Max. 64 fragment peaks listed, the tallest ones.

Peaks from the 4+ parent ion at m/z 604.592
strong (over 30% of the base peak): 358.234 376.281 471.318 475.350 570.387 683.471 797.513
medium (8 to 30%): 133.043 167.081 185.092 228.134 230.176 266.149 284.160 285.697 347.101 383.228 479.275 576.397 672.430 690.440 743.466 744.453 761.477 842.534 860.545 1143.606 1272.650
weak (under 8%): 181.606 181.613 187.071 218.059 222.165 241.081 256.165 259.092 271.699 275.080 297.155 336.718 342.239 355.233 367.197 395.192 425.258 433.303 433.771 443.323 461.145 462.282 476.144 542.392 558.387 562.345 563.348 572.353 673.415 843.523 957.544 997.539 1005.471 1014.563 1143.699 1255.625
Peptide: (+229.16)-QIVLNC(+57.02)GEEPSVVANTVK(+229.16) (99%)
Matched intensity: 85%
Bonds covered: 15 of 17
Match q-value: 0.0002
Protein's organism: Escherichia coli
Marked peaks: {"133.043": "C(cam) immonium", "167.081": "int(PS-H2O)", "185.092": "int(PS)", "187.071": "int(GE)", "218.059": "int(C(+57.02)G)", "228.134": "int(LN)", "241.081": "int(EE-H2O)", "259.092": "int(EE)", "266.149": "int(PSV-H2O)", "275.080": "int(NC(+57.02))", "284.160": "int(PSV)", "336.718": "y4-H2O 2+", "347.101": "int(C(+57.02)GE)", "358.234": "b1", "376.281": "y1", "383.228": "int(PSVV)", "443.323": "a2", "461.145": "int(NC(+57.02)GE)", "471.318": "b2", "475.350": "y2", "542.392": "a3", "558.387": "y3-H2O", "563.348": "y9-H2O 2+", "570.387": "b3", "572.353": "y9 2+", "576.397": "y3", "672.430": "y4-H2O", "673.415": "y4-NH3", "683.471": "b4", "690.440": "y4", "743.466": "y5-H2O", "744.453": "y5-NH3", "761.477": "y5", "797.513": "b5", "842.534": "y6-H2O", "843.523": "y6-NH3", "860.545": "y6", "957.544": "b6", "997.539": "b7-NH3", "1014.563": "b7", "1143.606": "b8", "1143.699": "y9", "1255.625": "b9-NH3", "1272.650": "b9"}

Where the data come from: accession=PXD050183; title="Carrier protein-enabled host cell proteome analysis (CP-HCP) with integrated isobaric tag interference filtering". Taxonomy: Escherichia coli. Experimental condition: strain: DH5-alpha; material: cell lysate digest; medium: LB broth. Cleavage enzyme: trypsin. Fragmentation by HCD; spectra measured on Orbitrap Fusion.